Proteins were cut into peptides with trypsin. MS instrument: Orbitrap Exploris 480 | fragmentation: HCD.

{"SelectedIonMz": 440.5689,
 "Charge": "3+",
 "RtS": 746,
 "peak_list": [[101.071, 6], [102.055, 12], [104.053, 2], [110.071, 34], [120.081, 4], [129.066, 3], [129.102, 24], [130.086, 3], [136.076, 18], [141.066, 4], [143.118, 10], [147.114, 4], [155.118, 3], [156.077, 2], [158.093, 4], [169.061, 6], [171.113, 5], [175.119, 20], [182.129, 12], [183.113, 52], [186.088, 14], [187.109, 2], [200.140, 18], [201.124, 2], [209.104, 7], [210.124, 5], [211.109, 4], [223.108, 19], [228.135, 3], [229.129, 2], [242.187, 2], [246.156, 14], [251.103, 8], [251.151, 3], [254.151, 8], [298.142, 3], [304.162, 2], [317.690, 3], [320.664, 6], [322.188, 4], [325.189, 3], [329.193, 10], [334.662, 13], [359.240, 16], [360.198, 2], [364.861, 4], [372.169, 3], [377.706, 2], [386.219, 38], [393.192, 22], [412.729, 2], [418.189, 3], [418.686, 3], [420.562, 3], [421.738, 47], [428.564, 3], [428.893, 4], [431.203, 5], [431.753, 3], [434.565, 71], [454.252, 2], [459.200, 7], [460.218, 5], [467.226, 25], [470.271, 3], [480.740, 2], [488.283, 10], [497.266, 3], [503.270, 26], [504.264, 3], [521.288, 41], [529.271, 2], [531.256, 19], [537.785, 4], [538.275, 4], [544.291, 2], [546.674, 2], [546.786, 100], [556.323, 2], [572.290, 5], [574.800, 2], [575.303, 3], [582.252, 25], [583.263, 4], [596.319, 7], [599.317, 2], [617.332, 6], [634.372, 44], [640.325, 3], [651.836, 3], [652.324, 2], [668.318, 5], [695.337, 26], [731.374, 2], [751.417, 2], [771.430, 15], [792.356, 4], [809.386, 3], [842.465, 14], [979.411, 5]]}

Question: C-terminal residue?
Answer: The residue is arginine (R).

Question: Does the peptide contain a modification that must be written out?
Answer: None.

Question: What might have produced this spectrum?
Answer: QVSYAHLKSMR
P(correct): 99%

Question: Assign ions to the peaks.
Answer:
101.071 a1
104.053 imm(M)
110.071 imm(H)
136.076 imm(Y)
158.093 y1-NH3
175.119 y1
187.109 internal-VS
200.140 a2
209.104 internal-AH
210.124 b2-H2O
211.109 b2-NH3
223.108 internal-SY-CO
228.135 b2
242.187 internal-LK
251.103 internal-SY
251.151 internal-HL
298.142 b3-NH3
317.690 y5²⁺
322.188 internal-AHL
334.662 b6-H2O²⁺
364.861 y9³⁺
372.169 internal-YAH
377.706 y6-NH3²⁺
386.219 y6²⁺
393.192 y3
412.729 y7-H2O²⁺
421.738 y7²⁺
434.565 precursor-H2O³⁺
459.200 internal-SYAH
460.218 b4-H2O
503.270 y8²⁺
504.264 y4-NH3
521.288 y4
531.256 b5-H2O
537.785 y9-H2O²⁺
538.275 y9-NH3²⁺
546.786 y9²⁺
596.319 y10²⁺
634.372 y5
668.318 b6-H2O
771.430 y6
842.465 y7
Likely also present: ANLDYER/2 at m/z 440.71, with b2 186.088, y2 304.162, y3 467.226, y4 582.252, y5 695.337, y6 809.386